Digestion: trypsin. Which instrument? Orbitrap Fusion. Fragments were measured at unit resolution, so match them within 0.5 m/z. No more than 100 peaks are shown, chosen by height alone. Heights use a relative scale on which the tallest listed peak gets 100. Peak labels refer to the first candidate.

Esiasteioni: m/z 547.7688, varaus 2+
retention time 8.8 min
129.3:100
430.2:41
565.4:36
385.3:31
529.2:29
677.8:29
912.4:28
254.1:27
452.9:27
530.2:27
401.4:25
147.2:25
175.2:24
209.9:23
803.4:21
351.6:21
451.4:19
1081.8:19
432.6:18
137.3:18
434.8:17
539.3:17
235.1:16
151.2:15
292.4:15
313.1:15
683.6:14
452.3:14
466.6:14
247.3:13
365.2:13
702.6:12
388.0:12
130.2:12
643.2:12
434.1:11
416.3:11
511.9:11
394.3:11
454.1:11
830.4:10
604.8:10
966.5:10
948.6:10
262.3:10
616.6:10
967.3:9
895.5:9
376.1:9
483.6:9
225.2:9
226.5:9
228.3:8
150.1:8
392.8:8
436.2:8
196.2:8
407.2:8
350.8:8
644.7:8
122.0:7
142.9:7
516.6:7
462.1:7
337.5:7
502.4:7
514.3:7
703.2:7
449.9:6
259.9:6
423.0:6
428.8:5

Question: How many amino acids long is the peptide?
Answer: Length: 9 residues.

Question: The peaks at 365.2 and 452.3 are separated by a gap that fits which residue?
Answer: Measured gap 87.1 versus residue mass 87.0: a match to serine (S).

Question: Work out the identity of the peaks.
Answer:
* 129.3 = y1-18
* 565.4 = y5
* 147.2 = y1
* 803.4 = y7
* 292.4 = b2
* 452.3 = y4
* 365.2 = y3
* 966.5 = y8
* 262.3 = y2
* 502.4 = a4

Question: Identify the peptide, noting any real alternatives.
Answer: KYTHLSCDK (confidence 99%)

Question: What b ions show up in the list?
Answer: b2.

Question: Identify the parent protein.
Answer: Complement factor I (CFI, P05156), residues 37 to 45.

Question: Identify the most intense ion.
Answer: m/z 129.3: y1-18, the last residue (K), charge 1+ after loss of water.